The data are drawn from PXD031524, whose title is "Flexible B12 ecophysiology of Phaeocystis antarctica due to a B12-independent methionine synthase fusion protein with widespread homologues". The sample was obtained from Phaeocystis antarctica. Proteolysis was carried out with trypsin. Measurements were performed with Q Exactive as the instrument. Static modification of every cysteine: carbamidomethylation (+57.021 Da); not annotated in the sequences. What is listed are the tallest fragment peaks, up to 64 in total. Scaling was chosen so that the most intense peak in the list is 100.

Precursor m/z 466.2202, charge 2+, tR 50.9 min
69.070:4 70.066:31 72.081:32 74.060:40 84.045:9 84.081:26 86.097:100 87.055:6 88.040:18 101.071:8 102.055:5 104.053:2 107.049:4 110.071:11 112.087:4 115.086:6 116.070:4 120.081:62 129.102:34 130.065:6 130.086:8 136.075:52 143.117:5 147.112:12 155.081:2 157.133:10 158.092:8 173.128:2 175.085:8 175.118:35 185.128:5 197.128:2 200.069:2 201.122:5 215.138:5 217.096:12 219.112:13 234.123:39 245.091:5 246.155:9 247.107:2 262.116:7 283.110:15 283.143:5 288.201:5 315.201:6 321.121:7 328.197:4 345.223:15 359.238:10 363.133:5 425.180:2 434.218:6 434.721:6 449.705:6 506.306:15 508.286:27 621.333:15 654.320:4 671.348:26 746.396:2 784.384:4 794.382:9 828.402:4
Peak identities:
mz,ion
86.097,L/I immonium
88.040,D immonium
104.053,M immonium
112.087,R-NH3 immonium
120.081,F immonium
136.075,Y immonium
158.092,y1-NH3
175.118,y1
246.155,y2
247.107,b2-CH4SO
283.110,a2
359.238,y3
434.218,parent-CH4SO^2
434.721,parent-CH4SO^2 iso1
506.306,y4
621.333,y5
Top hit: M(ox)YDFLAR
Estimated confidence: 0.99
Calculated monoisotopic mass: 930.4269 Da
Precursor mass error: -1.2 ppm
Bonds covered: 5 of 6
From protein: Ribosomal protein L5 (rpl5, G9FI73)
Protein's organism: Phaeocystis antarctica
Residues whose order the peaks leave open: M1-Y2